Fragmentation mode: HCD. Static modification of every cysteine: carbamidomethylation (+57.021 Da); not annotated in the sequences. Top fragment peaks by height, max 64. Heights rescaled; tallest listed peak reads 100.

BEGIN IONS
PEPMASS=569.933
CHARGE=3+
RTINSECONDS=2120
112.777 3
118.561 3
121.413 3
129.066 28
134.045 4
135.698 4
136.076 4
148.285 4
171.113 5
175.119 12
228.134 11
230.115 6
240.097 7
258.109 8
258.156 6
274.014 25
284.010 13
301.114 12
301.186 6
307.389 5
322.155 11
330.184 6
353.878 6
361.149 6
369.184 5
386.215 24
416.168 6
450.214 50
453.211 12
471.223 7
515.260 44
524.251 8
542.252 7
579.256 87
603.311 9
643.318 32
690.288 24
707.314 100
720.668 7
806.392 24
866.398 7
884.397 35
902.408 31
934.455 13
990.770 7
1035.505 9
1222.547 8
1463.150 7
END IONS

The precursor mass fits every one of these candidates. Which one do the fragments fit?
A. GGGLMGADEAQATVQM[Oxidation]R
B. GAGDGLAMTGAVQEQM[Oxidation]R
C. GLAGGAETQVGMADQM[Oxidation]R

Best fit: B
Matched b and y ions stand at 3 for A, 13 for B and 4 for C.

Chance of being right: 99%
Marked peaks: 129.07 b2+, 171.11 int(GL), 175.12 y1+, 228.13 int(VQ), 230.12 int(TGA), 240.10 int(QE-H2O), 258.11 int(QE), 258.16 y2-CH4SO+, 301.11 b4+, 322.16 y2+, 386.22 y3-CH4SO+, 450.21 y3+, 453.21 b6-H2O+, 471.22 b6+, 515.26 y4-CH4SO+, 524.25 b7-H2O+, 542.25 b7+, 579.26 y4+, 643.32 y5-CH4SO+, 690.29 y5-NH3+, 707.31 y5+, 806.39 y6+, 884.40 b11-H2O+, 902.41 b11+, 934.46 y8+, 1035.51 y9+